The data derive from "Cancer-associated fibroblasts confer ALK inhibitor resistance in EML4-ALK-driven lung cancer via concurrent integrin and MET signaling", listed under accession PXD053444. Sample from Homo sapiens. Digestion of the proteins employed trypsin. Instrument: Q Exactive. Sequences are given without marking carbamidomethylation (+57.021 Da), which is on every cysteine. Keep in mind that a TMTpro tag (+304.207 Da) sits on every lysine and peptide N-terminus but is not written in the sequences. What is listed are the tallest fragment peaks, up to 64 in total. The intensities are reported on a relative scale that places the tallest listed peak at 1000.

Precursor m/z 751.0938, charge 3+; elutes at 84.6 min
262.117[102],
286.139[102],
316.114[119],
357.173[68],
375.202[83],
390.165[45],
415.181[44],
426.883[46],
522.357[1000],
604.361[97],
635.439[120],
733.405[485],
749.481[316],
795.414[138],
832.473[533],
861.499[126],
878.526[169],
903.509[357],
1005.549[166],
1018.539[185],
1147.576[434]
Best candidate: AEVEVADELLENLAK, confident
Modifications: only the fixed ones
Calculated mass: 2250.2604 Da
Intensity explained: 88%
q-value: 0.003
Protein match: Golgi to ER traffic protein 4 homolog (GET4, Q7L5D6)
Organism: Homo sapiens
Order not shown by the fragments: A1-V3, A14-K15
Peak assignments:
262.117[102] <none>,
286.139[102] <VAD internal>,
316.114[119] <ADE internal>,
357.173[68] <LEN internal>,
375.202[83] <none>,
390.165[45] <none>,
415.181[44] <EVAD internal>,
426.883[46] <none>,
522.357[1000] <y2>,
604.361[97] <b3>,
635.439[120] <y3>,
733.405[485] <b4>,
749.481[316] <y4>,
795.414[138] <none>,
832.473[533] <b5>,
861.499[126] <y5-NH3>,
878.526[169] <y5>,
903.509[357] <b6>,
1005.549[166] <none>,
1018.539[185] <b7>,
1147.576[434] <b8>